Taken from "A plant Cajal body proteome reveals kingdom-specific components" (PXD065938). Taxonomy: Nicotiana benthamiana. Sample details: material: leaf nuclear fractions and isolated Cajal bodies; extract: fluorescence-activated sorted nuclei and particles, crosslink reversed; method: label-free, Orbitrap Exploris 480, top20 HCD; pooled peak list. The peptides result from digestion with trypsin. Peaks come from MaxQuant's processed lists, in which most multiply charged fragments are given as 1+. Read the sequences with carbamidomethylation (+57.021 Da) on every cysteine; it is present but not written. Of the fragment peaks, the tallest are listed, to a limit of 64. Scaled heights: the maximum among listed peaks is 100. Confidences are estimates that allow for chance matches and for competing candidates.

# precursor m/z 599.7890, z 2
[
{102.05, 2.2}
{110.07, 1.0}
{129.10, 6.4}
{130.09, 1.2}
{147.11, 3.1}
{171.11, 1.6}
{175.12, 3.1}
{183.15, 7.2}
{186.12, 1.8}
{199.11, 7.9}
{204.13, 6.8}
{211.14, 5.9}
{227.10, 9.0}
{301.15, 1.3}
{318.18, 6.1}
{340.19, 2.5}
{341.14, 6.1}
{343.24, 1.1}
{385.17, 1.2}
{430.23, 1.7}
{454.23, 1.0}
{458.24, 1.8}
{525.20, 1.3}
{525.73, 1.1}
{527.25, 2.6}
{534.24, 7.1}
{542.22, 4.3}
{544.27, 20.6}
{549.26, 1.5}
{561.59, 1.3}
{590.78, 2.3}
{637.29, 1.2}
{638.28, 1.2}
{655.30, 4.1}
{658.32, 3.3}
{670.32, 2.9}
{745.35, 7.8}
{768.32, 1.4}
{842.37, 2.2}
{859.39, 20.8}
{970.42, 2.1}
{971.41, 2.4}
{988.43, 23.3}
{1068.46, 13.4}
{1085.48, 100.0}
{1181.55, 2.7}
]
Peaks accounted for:
y(10)	1085.48
y(9)	988.43
y(8)	859.39
y(5)	544.27
y(10)-NH3	1068.46
internal-PE	227.10
internal-PE-CO	199.11
y(7)	745.35
a(2)	183.15
y(10)-H2O(2+)	534.24
y(2)	204.13
y(1)-H2O	129.10
y(3)	318.18
internal-PEN	341.14
b(2)	211.14
internal-PENSN	542.22
b(6)	655.30
y(6)	658.32
y(1)	147.11
y(5)-NH3	527.25
b(3)	340.19
y(9)-NH3	971.41
prec-H2O(2+)	590.78
imm. E	102.05
y(8)-NH3	842.37
y(9)-H2O	970.42
y(2)-H2O	186.12
y(3)-NH3	301.15
b(6)-NH3	638.28
b(6)-H2O	637.29
y(1)-NH3	130.09
b(4)	454.23
Call: LPENSNPENGK
Est. probability: 0.99
Calculated monoisotopic mass: 1197.5626 Da; Share of listed intensity explained: 92%; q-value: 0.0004